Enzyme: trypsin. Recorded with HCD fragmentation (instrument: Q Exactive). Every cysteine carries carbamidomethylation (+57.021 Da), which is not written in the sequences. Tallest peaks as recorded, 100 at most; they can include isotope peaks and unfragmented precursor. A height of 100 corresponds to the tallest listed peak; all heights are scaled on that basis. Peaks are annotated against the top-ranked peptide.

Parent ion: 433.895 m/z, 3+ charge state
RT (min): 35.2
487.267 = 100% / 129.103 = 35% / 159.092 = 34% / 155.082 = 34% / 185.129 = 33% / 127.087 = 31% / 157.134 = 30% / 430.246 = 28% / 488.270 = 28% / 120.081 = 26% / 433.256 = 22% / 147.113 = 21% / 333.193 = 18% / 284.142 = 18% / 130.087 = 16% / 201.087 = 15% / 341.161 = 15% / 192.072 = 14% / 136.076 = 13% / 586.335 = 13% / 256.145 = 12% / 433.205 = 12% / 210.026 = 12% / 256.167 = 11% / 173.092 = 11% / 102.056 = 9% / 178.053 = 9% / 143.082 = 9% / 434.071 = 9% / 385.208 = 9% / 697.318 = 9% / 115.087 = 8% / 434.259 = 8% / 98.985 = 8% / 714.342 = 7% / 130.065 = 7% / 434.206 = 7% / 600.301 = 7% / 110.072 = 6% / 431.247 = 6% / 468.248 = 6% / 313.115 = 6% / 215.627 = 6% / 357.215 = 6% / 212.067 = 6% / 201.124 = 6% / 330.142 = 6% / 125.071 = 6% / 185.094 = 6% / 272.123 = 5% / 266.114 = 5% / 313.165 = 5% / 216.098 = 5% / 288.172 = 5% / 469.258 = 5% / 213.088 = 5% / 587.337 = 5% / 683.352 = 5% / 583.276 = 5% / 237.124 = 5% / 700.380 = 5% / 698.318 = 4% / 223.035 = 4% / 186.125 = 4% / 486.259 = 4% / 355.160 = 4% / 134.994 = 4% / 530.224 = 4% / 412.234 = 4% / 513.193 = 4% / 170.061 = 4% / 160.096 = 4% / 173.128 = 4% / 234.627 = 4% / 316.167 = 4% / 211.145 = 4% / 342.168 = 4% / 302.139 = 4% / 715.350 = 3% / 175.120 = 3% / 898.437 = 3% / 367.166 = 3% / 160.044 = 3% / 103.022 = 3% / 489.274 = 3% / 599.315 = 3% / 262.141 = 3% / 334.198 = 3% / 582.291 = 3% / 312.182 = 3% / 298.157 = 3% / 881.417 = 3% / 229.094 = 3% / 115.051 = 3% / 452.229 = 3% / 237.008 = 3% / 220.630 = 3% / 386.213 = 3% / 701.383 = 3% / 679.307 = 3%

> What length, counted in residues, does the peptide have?
Length: 12 residues.

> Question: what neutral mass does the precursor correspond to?
1298.663 Da, where the mass equals 3 times (m/z − 1.00728).

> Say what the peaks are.
147.113 y1 +K, 333.193 y2 +W, 430.246 y3 +P, 215.627 y3²⁺, 487.267 y4 +G, 586.335 y5 +V, 700.380 y6 +N, 185.129 b2 +LA, 256.167 b3 +A, 385.208 b4 +E, 486.259 b5 +T, 600.301 b6 +N, 714.342 b7 +N, 129.103 y1-H2O, 130.087 y1-NH3, 316.167 y2-NH3, 412.234 y3-H2O, 469.258 y4-H2O, 683.352 y6-NH3, 898.437 y8-NH3, 468.248 b5-H2O, 582.291 b6-H2O, 583.276 b6-NH3, 697.318 b7-NH3, 157.134 a2, 357.215 a4, 115.087 internal AA-CO, 127.087 internal GP-CO, 143.082 internal AA, 155.082 internal GP, 173.092 internal AE-CO, 201.087 internal AE, 216.098 internal TN, 229.094 internal NN, 256.145 internal PW-CO, 272.123 internal AAE, 284.142 internal PW, 330.142 internal TNN, 341.161 internal GPW, 102.056 imm E, 159.092 imm W, 160.096 imm W+i, 334.198 y2+i, 386.213 b4+i, 431.247 y3+i, 488.270 y4+i, 489.274 y4+2i, 587.337 y5+i, 698.318 b7-NH3+i, 701.383 y6+i, 715.350 b7+i

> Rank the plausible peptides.
LAAETNNVGPWK - very high

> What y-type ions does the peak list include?
y1, y2, y3, y4, y5 and y6.